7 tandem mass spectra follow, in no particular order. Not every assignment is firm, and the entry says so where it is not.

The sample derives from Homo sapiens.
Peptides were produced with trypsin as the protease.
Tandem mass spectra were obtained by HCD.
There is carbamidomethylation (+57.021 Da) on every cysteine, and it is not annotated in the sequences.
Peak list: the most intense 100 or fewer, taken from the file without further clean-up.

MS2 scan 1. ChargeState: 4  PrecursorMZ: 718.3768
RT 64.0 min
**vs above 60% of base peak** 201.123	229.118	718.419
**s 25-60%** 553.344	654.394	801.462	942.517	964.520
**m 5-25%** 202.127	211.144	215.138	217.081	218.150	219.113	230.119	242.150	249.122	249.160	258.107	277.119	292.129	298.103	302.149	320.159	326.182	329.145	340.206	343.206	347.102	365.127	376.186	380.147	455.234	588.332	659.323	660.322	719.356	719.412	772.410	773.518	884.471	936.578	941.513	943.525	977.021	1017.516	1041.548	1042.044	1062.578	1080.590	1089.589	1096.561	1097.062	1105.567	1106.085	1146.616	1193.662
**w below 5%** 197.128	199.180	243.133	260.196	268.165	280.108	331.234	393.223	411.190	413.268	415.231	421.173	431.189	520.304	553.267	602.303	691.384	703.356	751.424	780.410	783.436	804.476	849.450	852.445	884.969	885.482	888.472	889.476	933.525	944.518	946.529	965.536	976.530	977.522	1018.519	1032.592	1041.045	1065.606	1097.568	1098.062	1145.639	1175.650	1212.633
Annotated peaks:
201.123: a2
202.127: a2 M+1
218.150: y2
229.118: b2
230.119: b2 M+1
302.149: int. FAT-H2O
320.159: int. FAT
329.145: int. QEA
331.234: y3
376.186: b3
393.223: int. ALAH
588.332: y5
703.356: y6
780.410: y14(2+)
884.471: y16(2+)
884.969: y16(2+) M+1
888.472: y8
889.476: y8 M+1
976.530: y18(2+)
1017.516: y9
1018.519: y9 M+1
1041.045: y19(2+)
1041.548: y19(2+) M+1
1042.044: y19(2+) M+2
1096.561: y20-NH3(2+)
1097.062: y20-NH3(2+) M+1
1097.568: y20-NH3(2+) M+2
1098.062: y20-NH3(2+) M+3
Proposed peptide: VEFATLQEALAHALTEKEGKDQELAK isolated at M+1
Confidence in the match: medium, 65%
Other possibilities: VEFATLQ(deam)EALAHALTEKEGKDQELAK (very low, 25%)
The extra dalton could be deamidation or an isotope peak.
Protein's organism: Homo sapiens; Observed mass: 2869.478 Da (M+1 peak)

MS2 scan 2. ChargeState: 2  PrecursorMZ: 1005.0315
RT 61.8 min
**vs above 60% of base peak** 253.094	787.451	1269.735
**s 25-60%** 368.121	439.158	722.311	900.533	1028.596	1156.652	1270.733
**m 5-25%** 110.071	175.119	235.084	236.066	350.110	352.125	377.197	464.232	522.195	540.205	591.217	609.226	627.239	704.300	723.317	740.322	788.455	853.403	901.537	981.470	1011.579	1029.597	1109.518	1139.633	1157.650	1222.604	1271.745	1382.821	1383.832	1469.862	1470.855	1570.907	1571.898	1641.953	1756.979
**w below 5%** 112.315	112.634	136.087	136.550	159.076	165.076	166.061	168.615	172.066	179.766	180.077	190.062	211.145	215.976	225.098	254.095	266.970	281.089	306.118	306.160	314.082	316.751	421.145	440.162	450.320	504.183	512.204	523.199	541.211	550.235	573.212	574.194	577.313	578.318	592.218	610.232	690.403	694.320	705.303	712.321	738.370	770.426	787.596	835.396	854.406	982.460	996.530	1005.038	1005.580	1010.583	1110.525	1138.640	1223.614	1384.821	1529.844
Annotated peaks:
110.071: immonium H
159.076: int. SA
175.119: y1
211.145: int. LP
225.098: a2
235.084: b2-H2O
253.094: b2
254.095: b2 M+1
306.160: y2
350.110: b3-H2O
368.121: b3
377.197: y3
421.145: b4-H2O
439.158: b4
440.162: b4 M+1
464.232: y4
522.195: b5-H2O
523.199: b5-H2O M+1
540.205: b5
541.211: b5 M+1
577.313: y5
578.318: y5 M+1
609.226: b6-H2O
610.232: b6-H2O M+1
627.239: b6
690.403: y6
722.311: b7-H2O
723.317: b7-H2O M+1
740.322: b7
770.426: y7-NH3
787.451: y7
788.455: y7 M+1
835.396: b8-H2O
853.403: b8
854.406: b8 M+1
900.533: y8
901.537: y8 M+1
981.470: b9
1010.583: y9-H2O
1028.596: y9
1029.597: y9 M+1
1109.518: b10
1110.525: b10 M+1
1138.640: y10-H2O
1139.633: y10-NH3
1156.652: y10
1157.650: y10 M+1
1222.604: b11
1223.614: b11 M+1
1269.735: y11
1270.733: y11 M+1
1271.745: y11 M+2
1382.821: y12
1383.832: y12 M+1
1469.862: y13
1470.855: y13 M+1
1570.907: y14
1571.898: y14 M+1
1641.953: y15
1756.979: y16
Proposed peptide: DHN(deam)ATSILQQLPLLSAMR
Confidence in the match: high, 99%
Formula: C86H145N25O28S; Protein's organism: Homo sapiens; Observed mass: 2008.048 Da

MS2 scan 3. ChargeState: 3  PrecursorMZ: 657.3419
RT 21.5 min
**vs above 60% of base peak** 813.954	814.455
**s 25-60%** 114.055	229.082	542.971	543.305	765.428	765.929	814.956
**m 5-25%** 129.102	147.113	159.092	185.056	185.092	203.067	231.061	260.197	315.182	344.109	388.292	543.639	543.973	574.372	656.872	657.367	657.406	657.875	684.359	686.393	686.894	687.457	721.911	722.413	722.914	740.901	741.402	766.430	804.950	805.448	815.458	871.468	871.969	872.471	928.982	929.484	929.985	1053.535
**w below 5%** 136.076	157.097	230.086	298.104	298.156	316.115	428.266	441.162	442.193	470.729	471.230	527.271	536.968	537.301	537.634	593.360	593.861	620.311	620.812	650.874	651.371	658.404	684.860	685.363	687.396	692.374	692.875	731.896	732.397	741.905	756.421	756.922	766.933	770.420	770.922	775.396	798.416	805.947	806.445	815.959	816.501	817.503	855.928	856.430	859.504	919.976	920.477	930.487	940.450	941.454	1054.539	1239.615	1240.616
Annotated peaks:
114.055: b1
129.102: y1-H2O
147.113: y1
157.097: int. PS-CO
159.092: immonium W
185.092: int. PS
203.067: int. DD-CO
229.082: b2
230.086: b2 M+1
231.061: int. DD
260.197: y2
315.182: int. WK
316.115: a3
344.109: b3
388.292: y3
428.266: int. IWK
441.162: b4
442.193: int. PSAAD
542.971: y14(3+)
543.305: y14(3+) M+1
543.639: y14(3+) M+2
543.973: y14(3+) M+3
574.372: y4
593.360: y9(2+)
593.861: y9(2+) M+1
650.874: y10(2+)
651.371: y10(2+) M+1
686.393: y11(2+)
686.894: y11(2+) M+1
687.396: y11(2+) M+2
687.457: y5
721.911: y12(2+)
722.413: y12(2+) M+1
722.914: y12(2+) M+2
756.421: y13-H2O(2+)
756.922: y13-H2O(2+) M+1
765.428: y13(2+)
765.929: y13(2+) M+1
766.430: y13(2+) M+2
766.933: y13(2+) M+3
804.950: y14-H2O(2+)
805.448: y14-NH3(2+)
805.947: y14-NH3(2+) M+1
806.445: y14-NH3(2+) M+2
813.954: y14(2+)
814.455: y14(2+) M+1
814.956: y14(2+) M+2
815.458: y14(2+) M+3
816.501: y6
817.503: y6 M+1
871.468: y15(2+)
871.969: y15(2+) M+1
872.471: y15(2+) M+2
919.976: y16-H2O(2+)
920.477: y16-H2O(2+) M+1
928.982: y16(2+)
929.484: y16(2+) M+1
929.985: y16(2+) M+2
930.487: y16(2+) M+3
Proposed peptide: (ac)-ADDPSAADRNVEIWKIK
Confidence in the match: high, 99%
Formula: C86H136N24O29; Protein's organism: Homo sapiens; Observed mass: 1969.004 Da

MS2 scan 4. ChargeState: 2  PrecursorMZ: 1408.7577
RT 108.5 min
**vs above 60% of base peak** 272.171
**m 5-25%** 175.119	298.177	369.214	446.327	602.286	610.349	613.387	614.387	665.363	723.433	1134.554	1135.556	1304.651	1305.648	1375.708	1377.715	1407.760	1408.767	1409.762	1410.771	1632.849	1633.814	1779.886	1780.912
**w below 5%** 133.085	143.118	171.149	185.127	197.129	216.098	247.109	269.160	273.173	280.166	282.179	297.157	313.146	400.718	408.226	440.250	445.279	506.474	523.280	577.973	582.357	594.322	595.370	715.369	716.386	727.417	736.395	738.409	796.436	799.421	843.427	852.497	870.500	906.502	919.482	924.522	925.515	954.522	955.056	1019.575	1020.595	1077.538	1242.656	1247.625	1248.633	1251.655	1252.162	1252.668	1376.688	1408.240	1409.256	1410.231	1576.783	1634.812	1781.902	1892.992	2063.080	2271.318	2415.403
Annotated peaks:
175.119: y1
185.127: int. LA
197.129: int. VP
216.098: b3
272.171: y2
273.173: y2 M+1
280.166: int. PSL-H2O
297.157: b4-H2O
298.177: int. PSL
369.214: int. PSLA
440.250: int. PSLAA
594.322: b7-H2O
602.286: y5
665.363: b8-H2O
715.369: y6
736.395: b9-H2O
843.427: y7
906.502: b11-H2O
924.522: b11
1019.575: b12-H2O
1077.538: y9
1134.554: y10
1135.556: y10 M+1
1242.656: y25-H2O(2+)
1247.625: y11
1248.633: y11 M+1
1251.655: y25(2+)
1252.162: y25(2+) M+1
1252.668: y25(2+) M+2
1304.651: y12
1305.648: y12 M+1
1375.708: y13
1632.849: y16
1779.886: y17
1892.992: y18
2063.080: y20
Proposed peptide: AGSVPSLAAGLLFGSLAGLGAYQLSQDPR
Confidence in the match: fairly high, 90%
Formula: C126H202N34O39; Protein's organism: Homo sapiens; Observed mass: 2815.501 Da

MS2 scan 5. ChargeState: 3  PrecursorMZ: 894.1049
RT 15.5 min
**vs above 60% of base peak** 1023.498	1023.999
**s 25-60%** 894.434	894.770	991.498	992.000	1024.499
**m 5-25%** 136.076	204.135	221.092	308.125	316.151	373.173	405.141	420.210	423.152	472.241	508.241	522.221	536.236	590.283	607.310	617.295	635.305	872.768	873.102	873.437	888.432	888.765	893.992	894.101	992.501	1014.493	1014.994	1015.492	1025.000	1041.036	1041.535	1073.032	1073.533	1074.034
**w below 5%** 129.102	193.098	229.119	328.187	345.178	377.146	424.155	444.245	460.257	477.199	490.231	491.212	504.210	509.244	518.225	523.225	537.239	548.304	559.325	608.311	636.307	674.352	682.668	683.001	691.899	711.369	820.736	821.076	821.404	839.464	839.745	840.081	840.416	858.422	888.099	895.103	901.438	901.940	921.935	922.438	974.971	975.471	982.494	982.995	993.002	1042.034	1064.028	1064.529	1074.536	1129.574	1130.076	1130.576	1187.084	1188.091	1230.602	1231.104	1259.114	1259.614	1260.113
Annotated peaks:
129.102: y1-H2O
136.076: immonium Y
193.098: a2
204.135: y2
221.092: b2
229.119: int. DI
308.125: b3
316.151: y3-NH3
328.187: int. DIV
345.178: int. KSE
373.173: int. GSDI
405.141: b4-H2O
420.210: y4
423.152: b4
424.155: b4 M+1
460.257: int. PFSK
472.241: int. KVDE
508.241: a5
509.244: a5 M+1
518.225: b5-H2O
536.236: b5
537.239: b5 M+1
548.304: y5
559.325: int. PFSKV
607.310: a6
608.311: a6 M+1
617.295: b6-H2O
635.305: b6
636.307: b6 M+1
674.352: int. PFSKVD
711.369: y6
820.736: y21(3+)
821.076: y21(3+) M+1
821.404: y21(3+) M+2
839.464: y7
839.745: y22(3+)
840.081: y22(3+) M+1
840.416: y22(3+) M+2
872.768: precursor-CH4SO(3+)
873.102: precursor-CH4SO(3+) M+1
873.437: precursor-CH4SO(3+) M+2
888.099: precursor-H2O(3+)
888.432: precursor-H2O(3+) M+1
888.765: precursor-H2O(3+) M+2
894.101: precursor(3+)
894.434: precursor(3+) M+1
894.770: precursor(3+) M+2
895.103: precursor(3+) M+3
901.438: y15(2+)
901.940: y15(2+) M+1
974.971: y16(2+)
975.471: y16(2+) M+1
991.498: y17-CH4SO(2+)
992.000: y17-CH4SO(2+) M+1
992.501: y17-CH4SO(2+) M+2
993.002: y17-CH4SO(2+) M+3
1014.493: y17-H2O(2+)
1014.994: y17-H2O(2+) M+1
1015.492: y17-H2O(2+) M+2
1023.498: y17(2+)
1023.999: y17(2+) M+1
1024.499: y17(2+) M+2
1025.000: y17(2+) M+3
1041.036: y18-CH4SO(2+)
1041.535: y18-CH4SO(2+) M+1
1042.034: y18-CH4SO(2+) M+2
1064.028: y18-H2O(2+)
1064.529: y18-H2O(2+) M+1
1073.032: y18(2+)
1073.533: y18(2+) M+1
1074.034: y18(2+) M+2
1074.536: y18(2+) M+3
1129.574: y19(2+)
1130.076: y19(2+) M+1
1130.576: y19(2+) M+2
1187.084: y20(2+)
1230.602: y21(2+)
1231.104: y21(2+) M+1
1259.114: y22(2+)
1259.614: y22(2+) M+1
1260.113: y22(2+) M+2
Proposed peptide: YGSDIVPFSKVDEEQM(ox)KYKSEGK
Confidence in the match: high, 99%
Formula: C118H182N28O41S; Protein's organism: Homo sapiens; Observed mass: 2679.293 Da

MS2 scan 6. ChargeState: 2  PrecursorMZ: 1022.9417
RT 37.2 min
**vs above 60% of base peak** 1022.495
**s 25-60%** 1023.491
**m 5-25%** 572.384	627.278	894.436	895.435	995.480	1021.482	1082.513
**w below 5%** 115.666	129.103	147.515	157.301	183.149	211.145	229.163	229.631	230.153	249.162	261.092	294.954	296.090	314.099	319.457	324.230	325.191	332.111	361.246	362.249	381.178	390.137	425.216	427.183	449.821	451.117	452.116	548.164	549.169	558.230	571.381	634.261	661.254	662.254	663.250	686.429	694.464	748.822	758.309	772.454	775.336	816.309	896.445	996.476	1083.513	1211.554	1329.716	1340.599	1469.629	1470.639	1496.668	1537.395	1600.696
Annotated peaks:
261.092: int. ME
314.099: b3-H2O
332.111: b3
390.137: int. MEE
425.216: y3
427.183: b4-H2O
558.230: b5-H2O
627.278: y5
816.309: b7-H2O
894.436: y8
895.435: y8 M+1
896.445: y8 M+2
995.480: y9
996.476: y9 M+1
1082.513: y10
1083.513: y10 M+1
1211.554: y11
1340.599: y12
1469.629: y13
1470.639: y13 M+1
1600.696: y14
Proposed peptide: EDSIMEEESTPAVSDYSR
Confidence in the match: high, 99%
Formula: C83H129N21O37S; Protein's organism: Homo sapiens; Observed mass: 2043.869 Da

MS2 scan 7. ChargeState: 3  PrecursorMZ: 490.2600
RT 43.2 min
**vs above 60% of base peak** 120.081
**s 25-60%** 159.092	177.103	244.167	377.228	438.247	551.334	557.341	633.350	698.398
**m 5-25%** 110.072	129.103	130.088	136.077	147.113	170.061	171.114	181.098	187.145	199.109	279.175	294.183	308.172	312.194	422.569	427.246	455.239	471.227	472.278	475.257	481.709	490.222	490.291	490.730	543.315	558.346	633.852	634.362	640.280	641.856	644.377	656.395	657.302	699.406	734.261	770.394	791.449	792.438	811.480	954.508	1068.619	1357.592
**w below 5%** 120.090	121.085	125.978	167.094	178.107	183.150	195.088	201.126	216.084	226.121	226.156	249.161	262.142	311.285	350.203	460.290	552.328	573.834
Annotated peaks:
110.072: immonium H
120.081: immonium F
121.085: immonium F M+1
129.103: y1-H2O
130.088: y1-NH3
147.113: y1
159.092: immonium W
226.156: y2-H2O
244.167: y2
308.172: int. LGH
438.247: y4
455.239: int. FLGH
551.334: y5
640.280: b6-H2O
641.856: y12(2+)
698.398: y6
699.406: y6 M+1
811.480: y7
Proposed peptide: WPTSGQ(deam)LFLGHPK
Confidence in the match: medium, 75%
Other possibilities: WPTSGQLFLGHPK isolated at M+1 (very low, 20%)
The extra dalton could be deamidation or an isotope peak.
Protein's organism: Homo sapiens; Observed mass: 1467.758 Da